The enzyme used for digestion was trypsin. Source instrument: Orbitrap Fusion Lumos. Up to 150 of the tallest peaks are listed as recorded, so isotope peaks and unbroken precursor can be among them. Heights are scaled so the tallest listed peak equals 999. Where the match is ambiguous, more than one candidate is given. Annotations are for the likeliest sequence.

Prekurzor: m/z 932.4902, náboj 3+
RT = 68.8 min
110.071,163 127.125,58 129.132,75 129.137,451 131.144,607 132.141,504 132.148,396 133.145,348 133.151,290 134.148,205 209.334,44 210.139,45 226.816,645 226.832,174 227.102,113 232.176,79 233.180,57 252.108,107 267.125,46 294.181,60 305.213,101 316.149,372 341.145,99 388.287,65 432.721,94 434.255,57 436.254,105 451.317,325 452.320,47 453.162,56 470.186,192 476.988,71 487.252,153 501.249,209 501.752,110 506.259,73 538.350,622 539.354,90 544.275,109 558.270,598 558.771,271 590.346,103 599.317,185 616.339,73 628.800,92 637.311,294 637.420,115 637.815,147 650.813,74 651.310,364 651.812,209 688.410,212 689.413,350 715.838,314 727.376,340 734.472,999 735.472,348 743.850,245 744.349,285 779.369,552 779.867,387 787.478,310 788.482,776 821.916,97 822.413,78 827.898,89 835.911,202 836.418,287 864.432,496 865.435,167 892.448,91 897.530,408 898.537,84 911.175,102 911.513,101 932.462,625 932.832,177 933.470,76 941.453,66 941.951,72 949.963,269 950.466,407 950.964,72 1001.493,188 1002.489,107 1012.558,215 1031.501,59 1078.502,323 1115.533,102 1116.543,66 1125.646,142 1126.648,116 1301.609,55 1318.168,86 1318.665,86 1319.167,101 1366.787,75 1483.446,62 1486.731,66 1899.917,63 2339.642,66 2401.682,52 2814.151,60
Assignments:
ion	m/z
y1 +K(tmtpro)	451.32
y2 +S	538.35
y3 +V	637.42
y4 +P	734.47
y5 +Y	897.53
y6 +D	1012.56
y7 +L	1125.65
y10 +GAL	1366.79
b1 +(tmtpro)-M	436.25
b2 +Y	599.32
b3 +Q	727.38
b4 +H	864.43
b4^2	432.72
b5 +H	1001.49
b5^2	501.25
b6 +N	1115.53
b6^2	558.27
b7 +W	1301.61
b7^2	651.31
b9^2 +QG	743.85
b10^2 +A	779.37
b11^2 +L	835.91
b12^2 +L	892.45
b13^2 +D	949.96
b14^2 +Y	1031.50
b13-NH3^2	941.45
int. HN	252.11
immonium H	110.07
cleaved tag	305.21
tag reporter	127.13
tag reporter	129.13
tag reporter	129.14
tag reporter	131.14
tag reporter	132.14
tag reporter	132.15
tag reporter	133.15
tag reporter	133.15
tag reporter	134.15
y1 13C	452.32
b5^2 13C	501.75
y2 13C	539.35
b6^2 13C	558.77
b7^2 13C	651.81
y4 13C	735.47
b9^2 13C	744.35
b10^2 13C	779.87
b11^2 13C	836.42
b4 13C	865.44
y5 13C	898.54
b13-NH3^2 13C	941.95
b13^2 13C	950.47
b13^2 13C2	950.96
b5 13C	1002.49
b6 13C	1116.54
y7 13C	1126.65
Assignment: (tmtpro)-MYQHHNWQGALLDYPVSK(tmtpro) (confidence 0.99)
Modified residues: a TMTpro tag on the N-terminus and a TMTpro tag on K18; Formula: C116[13C]14H193N29[15N]4O33S; Precursor error: -0.8 ppm; Intensity explained: 64%; Measured neutral mass: 2794.449 Da; Order not shown by the fragments: none